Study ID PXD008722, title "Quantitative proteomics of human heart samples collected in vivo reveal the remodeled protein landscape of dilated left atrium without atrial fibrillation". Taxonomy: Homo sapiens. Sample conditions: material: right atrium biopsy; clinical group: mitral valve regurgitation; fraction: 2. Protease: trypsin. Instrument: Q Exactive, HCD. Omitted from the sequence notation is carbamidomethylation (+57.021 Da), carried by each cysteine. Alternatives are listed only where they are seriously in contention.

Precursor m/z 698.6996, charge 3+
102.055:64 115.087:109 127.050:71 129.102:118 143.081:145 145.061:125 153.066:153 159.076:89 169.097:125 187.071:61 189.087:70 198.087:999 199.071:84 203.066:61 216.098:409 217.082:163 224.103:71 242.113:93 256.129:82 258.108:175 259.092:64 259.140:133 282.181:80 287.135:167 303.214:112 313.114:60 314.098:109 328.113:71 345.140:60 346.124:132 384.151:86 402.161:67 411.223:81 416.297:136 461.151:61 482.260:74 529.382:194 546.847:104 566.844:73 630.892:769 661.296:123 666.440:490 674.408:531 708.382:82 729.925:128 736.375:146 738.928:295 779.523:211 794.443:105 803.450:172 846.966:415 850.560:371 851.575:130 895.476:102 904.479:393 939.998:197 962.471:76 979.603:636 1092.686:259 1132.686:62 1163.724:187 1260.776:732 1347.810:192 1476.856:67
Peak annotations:
198.087,b3-H2O
630.892,y11^2+
1260.776,y11
979.603,y8
674.408,y12^2+
666.440,y5
846.966,y15^2+
216.098,b3
904.479,y16^2+
850.560,y7
738.928,y13^2+
1092.686,y9
779.523,y6
939.998,y17^2+
529.382,y4
1347.810,y12
1163.724,y10
258.108,int(AAD)
803.450,y14^2+
287.135,b4
217.082,int(SE)
143.081,int(AA)
416.297,y3
259.140,a4
346.124,int(SEE)
729.925,y13-H2O^2+
145.061,b2
169.097,int(PA)
129.102,y1-H2O
303.214,y2
115.087,int(AA-CO)
794.443,y14-H2O^2+
546.847,y9^2+
895.476,y16-H2O^2+
159.076,int(SA)
384.151,b5-H2O
199.071,int(SE-H2O)
256.129,int(SPA)
411.223,int(PAIE)
282.181,int(PAI)
482.260,int(PAIEA)
127.050,b2-H2O
328.113,int(SEE-H2O)
189.087,int(SE-CO)
1476.856,y13
402.161,b5
102.055,imm. E
259.092,int(EE)
187.071,int(AD)
203.066,int(DS)
461.151,int(DSEE)
345.140,int(SAAD)
Proposed peptide: GSAADSEESPAIEAIHLLRK [0.99]
Modifications: none | Calculated monoisotopic mass: 2093.0753 Da | Error: +0.8 ppm | Explained intensity: 90% | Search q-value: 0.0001 | Organism: Homo sapiens | Neutral mass: 2093.077 Da